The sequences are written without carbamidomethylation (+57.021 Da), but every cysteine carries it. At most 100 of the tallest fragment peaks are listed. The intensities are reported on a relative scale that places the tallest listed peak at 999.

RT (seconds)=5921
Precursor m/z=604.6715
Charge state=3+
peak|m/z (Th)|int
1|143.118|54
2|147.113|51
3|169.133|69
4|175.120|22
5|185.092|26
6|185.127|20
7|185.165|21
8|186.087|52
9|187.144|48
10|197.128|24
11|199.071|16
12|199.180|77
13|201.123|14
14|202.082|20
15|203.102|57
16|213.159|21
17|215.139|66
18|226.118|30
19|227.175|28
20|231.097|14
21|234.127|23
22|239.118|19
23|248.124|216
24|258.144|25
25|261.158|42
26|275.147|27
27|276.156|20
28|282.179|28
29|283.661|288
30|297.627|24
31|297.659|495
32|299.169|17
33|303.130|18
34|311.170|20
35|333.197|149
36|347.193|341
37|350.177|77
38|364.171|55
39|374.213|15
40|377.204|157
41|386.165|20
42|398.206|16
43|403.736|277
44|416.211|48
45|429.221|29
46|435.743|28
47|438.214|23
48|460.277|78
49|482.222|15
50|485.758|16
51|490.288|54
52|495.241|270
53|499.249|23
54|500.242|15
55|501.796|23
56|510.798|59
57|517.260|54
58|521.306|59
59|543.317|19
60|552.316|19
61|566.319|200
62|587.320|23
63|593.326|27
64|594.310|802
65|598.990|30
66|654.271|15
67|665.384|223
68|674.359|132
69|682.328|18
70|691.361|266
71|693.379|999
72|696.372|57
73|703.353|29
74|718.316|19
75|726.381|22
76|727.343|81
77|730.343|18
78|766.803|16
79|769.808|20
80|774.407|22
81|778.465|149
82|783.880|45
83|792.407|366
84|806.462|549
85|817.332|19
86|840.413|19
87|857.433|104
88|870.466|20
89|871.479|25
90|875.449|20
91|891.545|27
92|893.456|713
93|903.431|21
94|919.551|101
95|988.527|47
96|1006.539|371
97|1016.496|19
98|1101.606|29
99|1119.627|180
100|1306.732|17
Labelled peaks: 147.113 [y1 +K]; 276.156 [y2 +E]; 377.204 [y3 +T]; 490.288 [y4 +I]; 691.361 [y6 +SN]; 792.407 [y7 +T]; 893.456 [y8 +T]; 1006.539 [y9 +L]; 1119.627 [y10 +I]; 495.241 [b4]; 248.124 [b4^2]; 594.310 [b5 +V]; 297.659 [b5^2]; 693.379 [b6 +V]; 347.193 [b6^2]; 806.462 [b7 +I]; 403.736 [b7^2]; 919.551 [b8 +L]; 460.277 [b8^2]; 510.798 [b9^2 +T]; 258.144 [y2-H2O]; 875.449 [y8-H2O]; 988.527 [y9-H2O]; 1101.606 [y10-H2O]; 364.171 [b3-NH3]; 239.118 [b4-H2O^2]; 501.796 [b9-H2O^2]; 552.316 [b10-H2O^2]; 566.319 [a5]; 665.384 [a6]; 778.465 [a7]; 598.990 [prec-NH3^3]; 185.092 [internal TT-H2O]; 185.165 [internal VI-CO]; 187.144 [internal LT-CO]; 197.128 [internal LT-H2O]; 199.180 [internal IL-CO]; 202.082 [internal SN]; 203.102 [internal TT]; 213.159 [internal VI]; 215.139 [internal LT]; 227.175 [internal IL]; 231.097 [internal TE]; 303.130 [internal TSN]; 416.211 [internal TSNI]
ID: RHSNVVILTTSNITEK
Confidence in the match: 99%
Calculated monoisotopic mass: 1810.9901 Da
Precursor error: +1.4 ppm
Bond coverage: 11 of 15
Taxon: Homo sapiens
Residues whose order the peaks leave open: R1-N4, S11-N12

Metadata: In terms of species, the sample is from Homo sapiens. Sample details: strain: U2OS; material: whole cell lysate; method: SILAC (light vs heavy arginine), Q Exactive Top10 DDA. Proteins were digested with trypsin. Tandem mass spectra were obtained by HCD.